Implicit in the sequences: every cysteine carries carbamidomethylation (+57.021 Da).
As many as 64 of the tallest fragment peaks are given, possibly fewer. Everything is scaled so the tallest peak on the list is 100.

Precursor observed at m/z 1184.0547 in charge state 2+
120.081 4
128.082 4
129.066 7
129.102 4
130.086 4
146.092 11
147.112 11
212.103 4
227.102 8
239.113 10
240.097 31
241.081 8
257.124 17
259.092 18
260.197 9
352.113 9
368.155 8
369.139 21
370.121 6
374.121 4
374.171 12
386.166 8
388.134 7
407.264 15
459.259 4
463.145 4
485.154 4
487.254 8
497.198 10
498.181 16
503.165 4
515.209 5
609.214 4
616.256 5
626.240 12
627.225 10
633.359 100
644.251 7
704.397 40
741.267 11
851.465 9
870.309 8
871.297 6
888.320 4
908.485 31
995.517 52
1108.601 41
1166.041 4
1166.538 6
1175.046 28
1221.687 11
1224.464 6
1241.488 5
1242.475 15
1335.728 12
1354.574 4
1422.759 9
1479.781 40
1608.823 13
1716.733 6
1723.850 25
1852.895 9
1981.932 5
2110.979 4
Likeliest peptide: QQEEEN[Deamidated]EGSNILSGFAPEFLK, high
Theoretical neutral mass: 2366.0914 Da | Mass error: +1.5 ppm | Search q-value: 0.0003 | From protein: Glycinin G2 (GY2, P04405) | Position in protein: 207-227 | Organism: Glycine max | Neutral mass: 2366.095 Da
Marked peaks: 147.112 y1 +K, 260.197 y2 +L, 407.264 y3 +F, 633.359 y5 +PE, 704.397 y6 +A, 851.465 y7 +F, 908.485 y8 +G, 995.517 y9 +S, 1108.601 y10 +L, 1221.687 y11 +I, 1335.728 y12 +N, 1422.759 y13 +S, 1479.781 y14 +G, 1608.823 y15 +E, 1723.850 y16 +N[Deamidated], 1852.895 y17 +E, 1981.932 y18 +E, 2110.979 y19 +E, 257.124 b2 +QQ, 386.166 b3 +E, 515.209 b4 +E, 644.251 b5 +E, 888.320 b7 +N[Deamidated]E, 129.102 y1-H2O, 130.086 y1-NH3, 239.113 b2-H2O, 240.097 b2-NH3, 368.155 b3-H2O, 369.139 b3-NH3, 497.198 b4-H2O, 498.181 b4-NH3, 626.240 b5-H2O, 627.225 b5-NH3, 741.267 b6-H2O, 870.309 b7-H2O, 871.297 b7-NH3, 1241.488 b11-H2O, 1242.475 b11-NH3, 1354.574 b12-H2O, 1716.733 b16-H2O, 616.256 a5, 1175.046 precursor-H2O++, 227.102 PE internal, 241.081 EE-H2O internal, 259.092 EE internal, 370.121 EEE-H2O internal, 374.121 EEN[Deamidated] internal, 374.171 PEF internal, 388.134 EEE internal, 487.254 PEFL internal, 503.165 EEEN[Deamidated] internal, 120.081 F immonium

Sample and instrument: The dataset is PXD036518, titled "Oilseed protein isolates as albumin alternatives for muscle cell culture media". The proteins had been digested by trypsin. The instrument in this experiment was Orbitrap Exploris 480; ions were fragmented by HCD.